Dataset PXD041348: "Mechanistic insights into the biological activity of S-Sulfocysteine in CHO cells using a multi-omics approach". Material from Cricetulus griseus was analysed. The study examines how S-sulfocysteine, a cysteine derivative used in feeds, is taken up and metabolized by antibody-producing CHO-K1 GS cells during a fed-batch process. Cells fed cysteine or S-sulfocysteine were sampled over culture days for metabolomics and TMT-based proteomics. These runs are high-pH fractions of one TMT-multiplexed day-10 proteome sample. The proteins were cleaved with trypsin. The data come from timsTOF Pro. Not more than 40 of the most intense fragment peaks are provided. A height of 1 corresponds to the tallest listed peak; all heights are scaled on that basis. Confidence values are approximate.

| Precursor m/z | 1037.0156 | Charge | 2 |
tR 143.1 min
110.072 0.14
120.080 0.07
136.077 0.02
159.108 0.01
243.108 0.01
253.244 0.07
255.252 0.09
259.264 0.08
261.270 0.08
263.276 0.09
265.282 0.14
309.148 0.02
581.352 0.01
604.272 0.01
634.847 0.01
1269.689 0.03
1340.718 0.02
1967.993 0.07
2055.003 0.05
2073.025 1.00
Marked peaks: y2 243.11; y5 604.27; b2 581.35; b9 1269.69; b10 1340.72; b15 1967.99; parent 2073.03; imm. H 110.07; imm. F 120.08; imm. Y 136.08
Ranked matches:
- [TMTpro]-LYGPSSVNFAEDFVHS (0.90)
Modified residues: a TMTpro tag on the N-terminus | Elemental formula: C89[13C]7H138N20[15N]2O29 | Mass error: -0.4 ppm | Bond coverage: 6 of 15 | Precursor neutral mass: 2072.017 Da | Peptide ends: one end was not made by the enzyme